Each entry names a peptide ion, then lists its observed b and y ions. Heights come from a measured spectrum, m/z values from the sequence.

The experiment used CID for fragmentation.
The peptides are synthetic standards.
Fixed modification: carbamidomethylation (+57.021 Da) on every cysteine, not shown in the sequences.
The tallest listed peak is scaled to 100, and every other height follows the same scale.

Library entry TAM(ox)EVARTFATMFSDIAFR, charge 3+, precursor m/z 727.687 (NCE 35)
320.127/1 (b(3))
322.187/34 (y(2))
388.192/1 (b(7)++)
393.224/22 (y(3))
428.222/4 (y(7)++)
438.716/2 (b(8)++)
449.170/4 (b(4))
493.742/2 (y(8)++)
506.309/14 (y(4))
512.250/8 (b(9)++)
544.266/11 (y(9)++)
547.769/12 (b(10)++)
548.238/15 (b(5))
579.784/4 (y(10)++)
598.292/33 (b(11)++)
619.276/8 (b(6))
621.336/37 (y(5))
653.318/6 (y(11)++)
663.813/52 (b(12)++)
703.842/7 (y(12)++)
708.367/64 (y(6))
737.347/9 (b(13)++)
775.377/7 (b(7))
780.863/27 (b(14)++)
781.893/14 (y(13)++)
817.411/14 (y(14)++)
838.376/25 (b(15)++)
855.436/100 (y(7))
866.946/4 (y(15)++)
876.424/8 (b(8))
894.918/35 (b(16)++)
930.437/92 (b(17)++)
931.467/50 (y(16)++)
986.476/18 (y(8))
1003.971/24 (b(18)++)
1004.985/21 (y(17)++)
1023.493/8 (b(9))
1040.503/2 (y(18)++)
1087.524/15 (y(9))
1094.530/11 (b(10))
1158.561/9 (y(10))
1195.578/7 (b(11))
1305.630/1 (y(11))
1326.618/3 (b(12))

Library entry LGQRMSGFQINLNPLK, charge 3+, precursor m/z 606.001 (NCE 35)
171.113/1 (b(2))
179.128/1 (y(3)++)
228.140/2 (b(4)++)
236.150/1 (y(4)++)
260.197/2 (y(2))
299.171/2 (b(3))
337.176/2 (b(6)++)
349.713/2 (y(6)++)
357.250/22 (y(3))
365.687/1 (b(7)++)
406.255/11 (y(7)++)
439.221/12 (b(8)++)
455.272/4 (b(4))
470.285/12 (y(8)++)
471.293/30 (y(4))
503.250/100 (b(9)++)
543.819/6 (y(9)++)
559.792/46 (b(10)++)
572.330/4 (y(10)++)
584.377/38 (y(5))
586.313/13 (b(5))
616.814/21 (b(11)++)
673.345/44 (b(6))
673.356/44 (b(12)++)
681.366/7 (y(12)++)
698.420/86 (y(6))
730.366/43 (b(7))
730.377/43 (b(13)++)
759.417/6 (y(13)++)
778.904/9 (b(14)++)
811.504/69 (y(7))
823.446/10 (y(14)++)
835.446/25 (b(15)++)
851.956/13 (y(15)++)
877.435/20 (b(8))
939.562/14 (y(8))
1005.493/18 (b(9))
1086.631/1 (y(9))
1118.578/2 (b(10))
1143.652/1 (y(10))
1230.684/1 (y(11))
1232.620/1 (b(11))
1345.704/1 (b(12))
1459.747/1 (b(13))

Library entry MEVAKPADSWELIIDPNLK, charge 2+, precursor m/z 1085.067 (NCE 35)
360.159/5 (b(3))
374.240/1 (y(3))
431.196/5 (b(4))
471.293/34 (y(4))
558.263/1 (b(10)++)
559.291/4 (b(5))
586.320/7 (y(5))
622.784/1 (b(11)++)
656.344/1 (b(6))
664.366/1 (y(11)++)
679.326/1 (b(12)++)
699.404/7 (y(6))
721.880/2 (y(12)++)
727.381/3 (b(7))
757.398/2 (y(13)++)
792.411/1 (b(14)++)
805.925/1 (y(14)++)
812.488/8 (y(7))
842.408/14 (b(8))
849.924/1 (b(15)++)
869.972/6 (y(15)++)
898.450/7 (b(16)++)
905.491/6 (y(16)++)
925.572/7 (y(8))
929.440/4 (b(9))
955.025/13 (y(17)++)
955.472/13 (b(17)++)
1012.014/8 (b(18)++)
1054.614/13 (y(9))
1115.519/3 (b(10))
1240.694/5 (y(10))
1244.562/5 (b(11))
1327.726/24 (y(11))
1357.646/8 (b(12))
1442.753/7 (y(12))
1470.730/14 (b(13))
1513.790/3 (y(13))
1583.814/17 (b(14))
1610.842/100 (y(14))
1698.841/53 (b(15))
1738.937/3 (y(15))
1809.974/1 (y(16))
1909.043/2 (y(17))
1909.936/2 (b(17))

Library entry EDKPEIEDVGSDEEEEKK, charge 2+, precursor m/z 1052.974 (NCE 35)
373.172/1 (b(3))
404.250/1 (y(3))
533.293/3 (y(4))
599.267/1 (b(5))
632.781/1 (y(11)++)
662.336/6 (y(5))
712.351/5 (b(6))
722.310/1 (b(13)++)
791.378/21 (y(6))
818.365/2 (y(14)++)
841.394/4 (b(7))
866.892/31 (y(15)++)
906.405/5 (y(7))
915.874/1 (b(16)++)
930.939/100 (y(16)++)
956.421/24 (b(8))
979.921/24 (b(17)++)
988.453/30 (y(17)++)
993.437/6 (y(8))
1055.489/1 (b(9))
1112.511/3 (b(10))
1149.527/48 (y(10))
1199.543/1 (b(11))
1264.554/21 (y(11))
1314.570/12 (b(12))
1393.597/20 (y(12))
1443.612/2 (b(13))
1506.681/8 (y(13))
1572.655/3 (b(14))
1635.723/2 (y(14))
1701.697/2 (b(15))
1732.776/29 (y(15))
1830.740/3 (b(16))

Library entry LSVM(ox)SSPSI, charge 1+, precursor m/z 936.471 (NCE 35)
300.192/1 (b(3))
316.187/36 (y(3))
403.219/34 (y(4))
447.227/24 (b(4))
490.251/28 (y(5))
534.259/9 (b(5))
621.291/68 (b(6))
637.286/48 (y(6))
718.344/12 (b(7))
736.355/52 (y(7))
805.376/32 (b(8))
823.387/100 (y(8))

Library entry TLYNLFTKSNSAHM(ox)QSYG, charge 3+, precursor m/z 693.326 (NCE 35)
215.139/3 (b(2))
239.103/5 (y(2))
326.135/3 (y(3))
369.647/1 (y(6)++)
378.202/1 (b(3))
405.166/1 (y(7)++)
448.682/2 (y(8)++)
454.193/1 (y(4))
491.274/2 (b(8)++)
492.245/2 (b(4))
534.790/3 (b(9)++)
549.219/3 (y(10)++)
591.811/8 (b(10)++)
601.229/2 (y(5))
605.329/10 (b(5))
613.267/7 (y(11)++)
635.327/12 (b(11)++)
663.791/4 (y(12)++)
670.846/9 (b(12)++)
737.325/17 (y(13)++)
738.288/5 (y(6))
739.375/3 (b(13)++)
752.398/2 (b(6))
793.867/3 (y(14)++)
809.325/3 (y(7))
812.893/2 (b(14)++)
850.888/13 (y(15)++)
853.445/4 (b(7))
876.922/33 (b(15)++)
896.357/3 (y(8))
920.438/100 (b(16)++)
932.420/65 (y(16)++)
981.540/1 (b(8))
988.962/1 (y(17)++)
1001.970/6 (b(17)++)
1010.400/2 (y(9))
1068.572/1 (b(9))
1097.432/2 (y(10))
1182.615/2 (b(10))
1225.527/1 (y(11))
1340.684/1 (b(12))

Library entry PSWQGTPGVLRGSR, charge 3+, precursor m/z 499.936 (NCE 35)
160.090/1 (y(3)++)
175.119/2 (y(1))
185.092/10 (b(2))
238.140/1 (y(4)++)
262.151/1 (y(2))
294.682/1 (y(5)++)
319.172/3 (y(3))
344.217/1 (y(6)++)
371.171/9 (b(3))
372.727/2 (y(7)++)
421.254/36 (y(8)++)
471.778/15 (y(9)++)
475.274/2 (y(4))
499.230/1 (b(4))
500.288/1 (y(10)++)
556.251/11 (b(5))
564.318/85 (y(11)++)
588.358/1 (y(5))
590.317/1 (b(11)++)
618.828/2 (b(12)++)
657.299/83 (b(6))
657.357/83 (y(12)++)
662.344/2 (b(13)++)
687.426/1 (y(6))
700.873/100 (y(13)++)
744.448/1 (y(7))
754.352/1 (b(7))
811.373/1 (b(8))
841.500/1 (y(8))
910.442/1 (b(9))
942.548/1 (y(9))
999.569/1 (y(10))

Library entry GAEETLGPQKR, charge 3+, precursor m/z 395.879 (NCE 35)
129.066/6 (b(2))
152.111/1 (y(2)++)
175.119/1 (y(1))
216.140/1 (y(3)++)
258.108/2 (b(3))
264.666/1 (y(4)++)
293.177/9 (y(5)++)
303.214/1 (y(2))
349.719/2 (y(6)++)
387.151/2 (b(4))
400.243/1 (y(7)++)
431.272/1 (y(3))
464.764/21 (y(8)++)
488.199/1 (b(5))
506.259/1 (b(10)++)
529.285/100 (y(9)++)
564.804/1 (y(10)++)
585.347/1 (y(5))
601.283/1 (b(6))
658.304/1 (b(7))
698.431/1 (y(6))
755.357/1 (b(8))

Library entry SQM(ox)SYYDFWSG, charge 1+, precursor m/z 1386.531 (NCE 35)
450.165/1 (b(4))
496.219/1 (y(4))
611.246/1 (y(5))
613.229/6 (b(5))
774.309/6 (y(6))
776.292/9 (b(6))
891.319/16 (b(7))
937.373/4 (y(7))
1024.405/4 (y(8))
1038.387/43 (b(8))
1171.440/14 (y(9))
1224.467/100 (b(9))
1311.499/50 (b(10))

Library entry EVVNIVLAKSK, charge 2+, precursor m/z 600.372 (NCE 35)
229.118/20 (b(2))
234.145/19 (y(2))
323.218/9 (y(6)++)
328.187/7 (b(3))
362.240/13 (y(3))
433.277/22 (y(4))
436.782/14 (y(8)++)
442.230/10 (b(4))
486.316/88 (y(9)++)
527.319/16 (b(10)++)
535.850/22 (y(10)++)
546.361/42 (y(5))
555.314/32 (b(5))
645.429/100 (y(6))
654.382/9 (b(6))
758.513/33 (y(7))
767.466/8 (b(7))
838.503/18 (b(8))
872.556/56 (y(8))
966.598/6 (b(9))
971.625/45 (y(9))
1053.630/35 (b(10))
1070.693/35 (y(10))

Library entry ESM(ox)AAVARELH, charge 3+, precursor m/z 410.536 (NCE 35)
135.084/1 (y(2)++)
156.077/3 (y(1))
217.082/1 (b(2))
269.161/2 (y(2))
277.656/2 (y(4)++)
313.174/29 (y(5)++)
362.709/100 (y(6)++)
398.227/76 (y(7)++)
433.746/44 (y(8)++)
481.224/1 (b(9)++)
506.192/1 (b(5))
507.263/7 (y(9)++)
537.766/1 (b(10)++)
550.779/8 (y(10)++)
554.305/1 (y(4))
605.260/1 (b(6))
625.342/1 (y(5))
676.297/1 (b(7))
724.410/1 (y(6))
961.441/1 (b(9))
1013.520/1 (y(9))

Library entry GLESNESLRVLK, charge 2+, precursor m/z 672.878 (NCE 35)
260.197/19 (y(2))
300.155/6 (b(3))
358.245/1 (y(6)++)
359.265/19 (y(3))
387.187/7 (b(4))
422.766/3 (y(7)++)
479.788/12 (y(8)++)
493.749/39 (b(9)++)
501.230/5 (b(5))
515.366/39 (y(4))
523.304/85 (y(9)++)
543.283/26 (b(10)++)
587.825/82 (y(10)++)
599.825/19 (b(11)++)
628.450/22 (y(5))
630.273/4 (b(6))
644.367/6 (y(11)++)
715.482/61 (y(6))
717.305/7 (b(7))
830.389/5 (b(8))
844.525/41 (y(7))
958.568/32 (y(8))
986.490/48 (b(9))
1045.600/41 (y(9))
1085.559/69 (b(10))
1174.643/14 (y(10))
1198.643/100 (b(11))